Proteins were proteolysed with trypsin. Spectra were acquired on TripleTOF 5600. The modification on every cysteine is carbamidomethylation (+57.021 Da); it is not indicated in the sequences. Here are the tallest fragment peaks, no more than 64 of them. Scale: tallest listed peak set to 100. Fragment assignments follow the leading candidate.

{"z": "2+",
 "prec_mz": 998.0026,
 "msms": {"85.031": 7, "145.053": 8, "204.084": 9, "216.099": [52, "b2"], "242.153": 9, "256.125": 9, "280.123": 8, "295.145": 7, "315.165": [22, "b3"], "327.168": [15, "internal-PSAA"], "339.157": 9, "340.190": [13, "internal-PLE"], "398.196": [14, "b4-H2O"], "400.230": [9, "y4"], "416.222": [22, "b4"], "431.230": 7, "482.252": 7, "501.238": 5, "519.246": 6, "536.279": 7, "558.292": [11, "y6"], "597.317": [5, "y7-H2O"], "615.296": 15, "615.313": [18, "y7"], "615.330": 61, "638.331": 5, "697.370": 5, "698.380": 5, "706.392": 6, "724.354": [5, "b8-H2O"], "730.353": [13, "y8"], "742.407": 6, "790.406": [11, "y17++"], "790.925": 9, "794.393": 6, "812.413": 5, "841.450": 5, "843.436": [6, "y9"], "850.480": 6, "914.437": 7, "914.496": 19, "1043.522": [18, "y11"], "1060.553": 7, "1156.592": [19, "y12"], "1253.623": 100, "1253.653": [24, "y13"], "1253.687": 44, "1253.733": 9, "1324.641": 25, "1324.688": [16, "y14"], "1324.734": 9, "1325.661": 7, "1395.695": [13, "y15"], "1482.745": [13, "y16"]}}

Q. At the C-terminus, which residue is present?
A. R, arginine.

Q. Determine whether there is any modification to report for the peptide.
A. No, none.

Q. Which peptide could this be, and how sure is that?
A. SQVTPSAAPLEALDGGTGPAR
Assignment confidence: near certain, 99%

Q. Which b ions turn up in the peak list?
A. b2, b3 and b4.

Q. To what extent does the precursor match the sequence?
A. -8.1 ppm, based on a calculated m/z of 998.0107.

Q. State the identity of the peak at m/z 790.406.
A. m/z 790.406 is assigned as y17++, that is, the last 17 residues (PSAAPLEALDGGTGPAR), charge 2+.